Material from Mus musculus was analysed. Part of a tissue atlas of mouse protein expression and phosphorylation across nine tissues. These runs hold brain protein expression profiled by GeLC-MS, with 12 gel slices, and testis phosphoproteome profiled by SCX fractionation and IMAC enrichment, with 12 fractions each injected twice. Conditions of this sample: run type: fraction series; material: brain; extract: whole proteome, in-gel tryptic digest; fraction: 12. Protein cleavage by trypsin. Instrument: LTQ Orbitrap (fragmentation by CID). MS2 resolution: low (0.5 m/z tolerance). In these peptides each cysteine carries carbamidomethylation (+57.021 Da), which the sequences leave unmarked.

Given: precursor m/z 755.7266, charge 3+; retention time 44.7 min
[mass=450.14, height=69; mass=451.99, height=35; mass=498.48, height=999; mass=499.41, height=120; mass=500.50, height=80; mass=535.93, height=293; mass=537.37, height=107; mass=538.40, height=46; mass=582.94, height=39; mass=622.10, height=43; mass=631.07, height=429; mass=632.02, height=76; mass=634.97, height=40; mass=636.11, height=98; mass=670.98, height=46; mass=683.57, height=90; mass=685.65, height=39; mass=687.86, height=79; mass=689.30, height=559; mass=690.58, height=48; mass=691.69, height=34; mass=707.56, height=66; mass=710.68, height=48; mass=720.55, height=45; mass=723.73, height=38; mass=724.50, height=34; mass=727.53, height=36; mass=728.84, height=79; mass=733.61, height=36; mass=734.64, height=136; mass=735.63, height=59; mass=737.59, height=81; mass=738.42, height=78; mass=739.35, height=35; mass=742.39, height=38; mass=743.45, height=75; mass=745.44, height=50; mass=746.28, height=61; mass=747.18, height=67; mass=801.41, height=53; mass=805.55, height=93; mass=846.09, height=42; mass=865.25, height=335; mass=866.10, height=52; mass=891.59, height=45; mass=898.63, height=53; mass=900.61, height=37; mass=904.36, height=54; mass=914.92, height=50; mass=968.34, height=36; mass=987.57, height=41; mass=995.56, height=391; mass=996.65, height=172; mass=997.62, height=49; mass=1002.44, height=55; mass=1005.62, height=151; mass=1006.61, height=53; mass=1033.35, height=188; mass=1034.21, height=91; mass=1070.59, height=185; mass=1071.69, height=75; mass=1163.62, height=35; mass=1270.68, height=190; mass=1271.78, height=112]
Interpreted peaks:
801.41	y(7)
898.63	y(8) +P
995.56	y(9) +P
498.48	y(9)^2
1163.62	y(11) +PA
631.07	y(12)^2 +P
687.86	y(14)^2 +GG
865.25	y(18)^2
900.61	y(19)^2 +A
1033.35	y(22)^2 +PPA
537.37	b(6)
1005.62	b(12)
1270.68	b(15) +PPA
636.11	b(15)^2
987.57	b(12)-18
538.40	b(6) 13C
996.65	y(9) 13C
1006.61	b(12) 13C
1271.78	b(15) 13C
Possible identities:
#1 TVPPAAPAGEGGPPAPPPNLTSNR	probable
Calculated monoisotopic mass: 2264.1549 Da | Mass error: +1.3 ppm | Protein: Vesicle-associated membrane protein 2 (Vamp2, P63044) | Protein positions: 7-30